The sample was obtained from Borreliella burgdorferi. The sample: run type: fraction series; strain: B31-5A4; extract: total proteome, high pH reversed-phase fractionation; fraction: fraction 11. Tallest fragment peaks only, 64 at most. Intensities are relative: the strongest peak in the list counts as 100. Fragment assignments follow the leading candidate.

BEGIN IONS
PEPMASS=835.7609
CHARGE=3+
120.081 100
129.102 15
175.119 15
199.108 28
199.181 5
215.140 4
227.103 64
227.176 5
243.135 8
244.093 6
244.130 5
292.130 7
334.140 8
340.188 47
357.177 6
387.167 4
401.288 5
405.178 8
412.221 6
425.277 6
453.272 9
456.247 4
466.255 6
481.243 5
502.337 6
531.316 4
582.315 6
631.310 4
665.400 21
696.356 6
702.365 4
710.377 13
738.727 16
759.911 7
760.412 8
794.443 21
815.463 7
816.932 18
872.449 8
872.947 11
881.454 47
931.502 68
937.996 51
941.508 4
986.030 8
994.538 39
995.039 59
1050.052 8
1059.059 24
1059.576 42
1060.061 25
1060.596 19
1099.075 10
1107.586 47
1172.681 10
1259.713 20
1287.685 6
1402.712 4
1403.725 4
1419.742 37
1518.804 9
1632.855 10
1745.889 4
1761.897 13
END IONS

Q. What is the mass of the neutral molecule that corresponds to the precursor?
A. Take the m/z, subtract 1.00728, multiply what remains by 3, and you get 2504.261 Da.

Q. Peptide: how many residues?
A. Its length is 21 residues.

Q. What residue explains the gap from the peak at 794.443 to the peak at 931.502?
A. gap=137.059; residue=histidine (H); residue mass=137.059

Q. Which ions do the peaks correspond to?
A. 175.12: y1 | 401.29: y3 | 502.34: y4 | 665.40: y5 | 794.44: y6 | 931.50: y7 | 466.26: y7²⁺ | 1172.68: y9 | 1259.71: y10 | 1419.74: y11 | 710.38: y11²⁺ | 1518.80: y12 | 759.91: y12²⁺ | 1632.86: y13 | 816.93: y13²⁺ | 1761.90: y14 | 881.45: y14²⁺ | 938.00: y15²⁺ | 994.54: y16²⁺ | 1059.06: y17²⁺ | 1107.59: y18²⁺ | 738.73: y18³⁺ | 292.13: b3 | 631.31: b6 | 1402.71: y11-NH3 | 872.45: y14-H2O²⁺ | 872.95: y14-NH3²⁺ | 986.03: y16-NH3²⁺ | 1050.05: y17-H2O²⁺ | 1099.08: y18-NH3²⁺ | 199.11: int(PE-CO) | 199.18: int(LI-CO) | 215.14: int(TL) | 227.10: int(PE) | 227.18: int(LI) | 243.14: int(EL) | 244.09: int(EN) | 340.19: int(PEL) | 357.18: int(IEN) | 453.27: int(PELI) | 456.25: int(IENV) | 582.32: int(PELIE) | 696.36: int(PELIEN) | 120.08: Imm-F | 760.41: y12²⁺+i | 995.04: y16²⁺+i | 1059.58: y17²⁺+i | 1060.06: y17²⁺+2i | 1403.73: y11-NH3+i

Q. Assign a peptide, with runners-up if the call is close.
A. SGFPELIENVC(cam)SLKHEYTLIR - good, 90%